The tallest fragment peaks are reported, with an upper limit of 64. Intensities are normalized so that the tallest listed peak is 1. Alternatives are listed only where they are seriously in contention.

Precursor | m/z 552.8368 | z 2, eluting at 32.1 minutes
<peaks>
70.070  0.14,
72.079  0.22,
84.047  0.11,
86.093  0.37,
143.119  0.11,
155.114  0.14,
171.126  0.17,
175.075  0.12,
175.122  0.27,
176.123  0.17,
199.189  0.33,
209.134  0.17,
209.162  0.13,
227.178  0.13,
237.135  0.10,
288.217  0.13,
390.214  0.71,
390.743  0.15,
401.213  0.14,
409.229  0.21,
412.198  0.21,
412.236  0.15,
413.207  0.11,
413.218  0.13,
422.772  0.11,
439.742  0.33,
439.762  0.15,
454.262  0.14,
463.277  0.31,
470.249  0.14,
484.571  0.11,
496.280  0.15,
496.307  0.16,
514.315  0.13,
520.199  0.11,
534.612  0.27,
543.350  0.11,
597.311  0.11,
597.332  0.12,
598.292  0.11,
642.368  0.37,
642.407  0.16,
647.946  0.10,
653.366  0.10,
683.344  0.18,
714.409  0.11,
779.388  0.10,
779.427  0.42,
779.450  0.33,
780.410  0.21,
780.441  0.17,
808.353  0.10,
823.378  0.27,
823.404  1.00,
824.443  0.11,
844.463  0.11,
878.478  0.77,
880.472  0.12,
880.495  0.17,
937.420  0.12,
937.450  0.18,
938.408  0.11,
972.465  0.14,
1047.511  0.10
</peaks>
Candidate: ILVHQLPER
How sure: very high
Mods: none
Molecular formula: C50H85N15O13
Backbone bonds with an ion: 6 of 8
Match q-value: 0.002
Species: Mycolicibacterium smegmatis
Residues the ladder does not order: Q5-L6, P7-E8
Interpreted peaks:
mz,ion
175.122,y1
401.213,y3
642.368,y5
779.427,y6
390.214,y6(2+)
878.478,y7
439.742,y7(2+)
496.280,y8(2+)
227.178,b2
209.162,b2-18
72.079,imm. V

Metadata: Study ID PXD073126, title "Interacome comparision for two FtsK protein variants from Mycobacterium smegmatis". The specimen is from Mycolicibacterium smegmatis MKD8. Recorded for this sample: material: cell lysate; genotype: N-terminally truncated FtsK-HaloTag (sFtsK-HT); time: exponential phase (OD600 about 0.8); extract: HaloTag affinity pull-down, on-bead tryptic digest. The digesting enzyme was trypsin. Data acquired on Synapt XS.